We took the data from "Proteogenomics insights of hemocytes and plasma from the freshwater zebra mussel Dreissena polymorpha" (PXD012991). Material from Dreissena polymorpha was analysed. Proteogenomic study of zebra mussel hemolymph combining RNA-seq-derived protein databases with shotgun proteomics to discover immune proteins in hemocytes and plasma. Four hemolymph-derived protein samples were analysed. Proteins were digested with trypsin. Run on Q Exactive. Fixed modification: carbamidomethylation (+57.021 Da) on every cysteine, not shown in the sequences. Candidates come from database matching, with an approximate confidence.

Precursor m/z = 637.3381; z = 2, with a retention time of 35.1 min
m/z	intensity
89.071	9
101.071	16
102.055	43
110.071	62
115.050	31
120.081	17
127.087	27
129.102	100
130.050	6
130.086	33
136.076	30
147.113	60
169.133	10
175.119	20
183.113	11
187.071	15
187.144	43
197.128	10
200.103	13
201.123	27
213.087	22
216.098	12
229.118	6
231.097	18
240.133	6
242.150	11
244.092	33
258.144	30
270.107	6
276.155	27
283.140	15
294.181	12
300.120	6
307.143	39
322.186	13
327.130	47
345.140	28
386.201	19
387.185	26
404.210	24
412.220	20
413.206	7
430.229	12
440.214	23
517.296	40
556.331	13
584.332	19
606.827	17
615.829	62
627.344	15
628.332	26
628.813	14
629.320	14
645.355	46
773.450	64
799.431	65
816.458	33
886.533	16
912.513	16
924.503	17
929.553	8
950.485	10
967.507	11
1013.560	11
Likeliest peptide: GGETIK(carb)QLQEK, strong
Mods: carbamylation on K6; Formula: C53H92N16O20
Peak labels: 147.113 -> y1; 276.155 -> y2; 404.210 -> y3; 517.296 -> y4; 645.355 -> y5; 816.458 -> y6; 929.553 -> y7; 115.050 -> b2; 244.092 -> b3; 345.140 -> b4; 629.320 -> b6; 129.102 -> y1-H2O; 130.086 -> y1-NH3; 258.144 -> y2-H2O; 386.201 -> y3-H2O; 387.185 -> y3-NH3; 627.344 -> y5-H2O; 799.431 -> y6-NH3; 912.513 -> y7-NH3; 1013.560 -> y8-NH3; 327.130 -> b4-H2O; 440.214 -> b5-H2O; 216.098 -> a3; 628.332 -> precursor-H2O^2; 187.071 -> int. GE; 213.087 -> int. ET-H2O; 231.097 -> int. ET; 242.150 -> int. QL; 101.071 -> imm Q; 102.055 -> imm E